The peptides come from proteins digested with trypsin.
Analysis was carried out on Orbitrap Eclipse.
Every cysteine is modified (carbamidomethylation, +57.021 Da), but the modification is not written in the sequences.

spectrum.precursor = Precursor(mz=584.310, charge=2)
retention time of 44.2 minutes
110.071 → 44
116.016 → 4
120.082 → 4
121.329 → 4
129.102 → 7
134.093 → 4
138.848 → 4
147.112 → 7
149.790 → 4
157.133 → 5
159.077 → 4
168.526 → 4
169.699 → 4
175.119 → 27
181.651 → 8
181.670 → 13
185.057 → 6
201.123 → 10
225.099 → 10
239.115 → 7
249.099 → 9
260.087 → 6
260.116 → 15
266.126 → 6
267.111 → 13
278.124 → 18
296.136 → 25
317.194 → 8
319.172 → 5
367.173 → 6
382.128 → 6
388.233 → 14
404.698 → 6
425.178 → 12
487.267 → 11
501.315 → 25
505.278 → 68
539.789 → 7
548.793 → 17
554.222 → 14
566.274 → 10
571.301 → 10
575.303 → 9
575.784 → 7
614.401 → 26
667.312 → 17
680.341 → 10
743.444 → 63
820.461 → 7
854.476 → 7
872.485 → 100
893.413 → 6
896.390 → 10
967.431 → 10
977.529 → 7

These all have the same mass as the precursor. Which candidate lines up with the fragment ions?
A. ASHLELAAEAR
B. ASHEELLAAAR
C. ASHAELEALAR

Which one? B, ASHEELLAAAR. Ion matches (b and y): 6 for A, 14 for B and 7 for C.

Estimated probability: 99%
Peak identities: immonium H (110.071); b2 (159.077); y1 (175.119); internal SH (225.099); internal HE-CO (239.115); internal HE-H2O (249.099); internal HE (267.111); b3-H2O (278.124); b3 (296.136); y3 (317.194); y4 (388.233); b4 (425.178); y5 (501.315); y9²⁺ (505.278); y10-H2O²⁺ (539.789); y10²⁺ (548.793); b5 (554.222); parent-H2O²⁺ (575.303); y6 (614.401); b6 (667.312); y7 (743.444); y8-H2O (854.476); y8 (872.485)